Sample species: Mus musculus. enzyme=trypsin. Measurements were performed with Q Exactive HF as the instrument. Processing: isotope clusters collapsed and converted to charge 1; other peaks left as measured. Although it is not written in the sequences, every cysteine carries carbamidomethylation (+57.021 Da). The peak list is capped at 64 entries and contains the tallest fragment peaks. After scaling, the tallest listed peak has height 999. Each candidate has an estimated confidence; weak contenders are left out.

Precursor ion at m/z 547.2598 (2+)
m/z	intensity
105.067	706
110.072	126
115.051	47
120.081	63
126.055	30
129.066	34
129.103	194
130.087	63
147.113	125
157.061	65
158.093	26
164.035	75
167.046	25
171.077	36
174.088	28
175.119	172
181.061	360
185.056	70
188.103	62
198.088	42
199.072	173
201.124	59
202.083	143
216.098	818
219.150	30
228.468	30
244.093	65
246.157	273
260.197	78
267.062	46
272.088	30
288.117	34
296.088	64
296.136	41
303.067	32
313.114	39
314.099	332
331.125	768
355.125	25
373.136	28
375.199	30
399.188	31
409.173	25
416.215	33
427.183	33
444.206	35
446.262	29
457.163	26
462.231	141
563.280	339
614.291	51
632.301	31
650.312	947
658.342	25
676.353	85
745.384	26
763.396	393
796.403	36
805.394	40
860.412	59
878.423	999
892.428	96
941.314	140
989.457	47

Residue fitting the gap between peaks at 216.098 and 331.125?
Gap 115.027: aspartate (D), residue mass 115.027.

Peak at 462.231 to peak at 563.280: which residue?
Subtraction gives 101.049, which matches the residue mass of threonine (T) (101.048).

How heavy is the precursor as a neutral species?
M = (m/z − 1.00728) × 2 = 1092.505 Da.

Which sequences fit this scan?
  SQDLSTSEAR (confidence 0.99)

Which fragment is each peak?
158.093 y1-NH3; 175.119 y1; 188.103 a2; 198.088 b2-H2O; 199.072 b2-NH3; 201.124 int. LS; 216.098 b2; 244.093 int. QD; 246.157 y2; 288.117 int. SEA; 313.114 b3-H2O; 314.099 b3-NH3; 331.125 b3; 375.199 y3; 416.215 a4; 427.183 b4-NH3; 444.206 b4; 462.231 y4; 563.280 y5; 650.312 y6; 745.384 y7-H2O; 763.396 y7; 860.412 y8-H2O; 878.423 y8; 989.457 y9-NH3

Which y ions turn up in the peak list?
y1, y2, y3, y4, y5, y6, y7 and y8.

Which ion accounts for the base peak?
m/z 878.423 is identified as y8, representing the last 8 residues (DLSTSEAR), charge 1+.

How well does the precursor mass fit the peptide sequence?
With a calculated m/z of 547.2596, the error comes to +0.3 ppm.

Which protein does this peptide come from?
TATA box-binding protein-associated factor RNA polymerase I subunit C (Taf1c, Q6PDZ2), residues 745 to 754.